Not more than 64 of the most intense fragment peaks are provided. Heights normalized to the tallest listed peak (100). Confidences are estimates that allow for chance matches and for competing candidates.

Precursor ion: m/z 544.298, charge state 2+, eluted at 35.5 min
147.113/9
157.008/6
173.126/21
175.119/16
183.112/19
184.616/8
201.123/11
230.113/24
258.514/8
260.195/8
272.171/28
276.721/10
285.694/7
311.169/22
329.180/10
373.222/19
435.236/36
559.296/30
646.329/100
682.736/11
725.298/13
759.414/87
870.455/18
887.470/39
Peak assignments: 175.12 y1 +R, 272.17 y2 +P, 373.22 y3 +T, 559.30 y4 +W, 646.33 y5 +S, 759.41 y6 +L, 887.47 y7 +Q, 201.12 b2 +VT, 329.18 b3 +Q, 435.24 y7-H2O^2+, 183.11 b2-H2O, 311.17 b3-H2O, 173.13 a2, 230.11 TQ internal
Possible sequences:
  VTQLSWTPR: 99%
Elemental formula: C49H78N14O14; Theoretical neutral mass: 1086.5822 Da; Backbone bonds with an ion: 7 of 8; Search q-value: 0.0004

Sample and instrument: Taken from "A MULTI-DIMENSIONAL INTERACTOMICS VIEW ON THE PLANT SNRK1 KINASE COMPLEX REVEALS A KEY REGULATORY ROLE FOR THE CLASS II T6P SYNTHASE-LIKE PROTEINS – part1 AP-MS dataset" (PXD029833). Taxonomy: Arabidopsis thaliana. The digesting enzyme was trypsin.